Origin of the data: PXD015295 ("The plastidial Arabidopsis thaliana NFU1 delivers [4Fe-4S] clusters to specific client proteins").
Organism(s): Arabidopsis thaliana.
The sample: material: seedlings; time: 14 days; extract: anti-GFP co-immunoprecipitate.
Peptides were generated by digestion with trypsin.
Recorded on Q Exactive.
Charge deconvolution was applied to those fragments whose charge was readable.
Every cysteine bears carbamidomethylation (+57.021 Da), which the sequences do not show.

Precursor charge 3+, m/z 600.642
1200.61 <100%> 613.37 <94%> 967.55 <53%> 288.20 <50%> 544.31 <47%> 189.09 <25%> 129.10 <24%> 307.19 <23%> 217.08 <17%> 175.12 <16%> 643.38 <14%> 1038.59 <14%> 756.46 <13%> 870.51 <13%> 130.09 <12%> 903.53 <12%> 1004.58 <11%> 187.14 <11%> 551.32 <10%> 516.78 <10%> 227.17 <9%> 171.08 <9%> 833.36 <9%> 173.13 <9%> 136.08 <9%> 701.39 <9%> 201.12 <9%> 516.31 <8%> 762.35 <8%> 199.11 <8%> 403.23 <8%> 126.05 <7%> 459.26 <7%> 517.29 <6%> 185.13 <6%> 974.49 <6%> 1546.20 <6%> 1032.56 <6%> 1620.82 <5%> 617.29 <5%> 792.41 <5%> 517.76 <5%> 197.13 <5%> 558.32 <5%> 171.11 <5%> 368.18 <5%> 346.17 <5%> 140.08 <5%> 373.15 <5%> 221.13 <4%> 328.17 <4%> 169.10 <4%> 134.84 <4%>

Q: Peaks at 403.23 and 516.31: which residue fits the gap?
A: The separation is 113.08, consistent with leucine or isoleucine (L/I) at residue mass 113.08.

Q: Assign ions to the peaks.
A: y1 = 175.12, y2 = 288.20, y3 = 403.23, y4 = 516.31, y5 = 613.37, y5^2+ = 307.19, y8 = 870.51, y9 = 967.55, y10 = 1038.59, y15^2+ = 792.41, b2 = 217.08, b8 = 833.36, b7-17^2+ = 373.15, a2 = 189.09, AP internal = 169.10, GL internal = 171.11

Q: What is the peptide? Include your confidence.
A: SESSENKAPSGLPIDLR [0.99]

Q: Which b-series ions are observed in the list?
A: b2 and b8.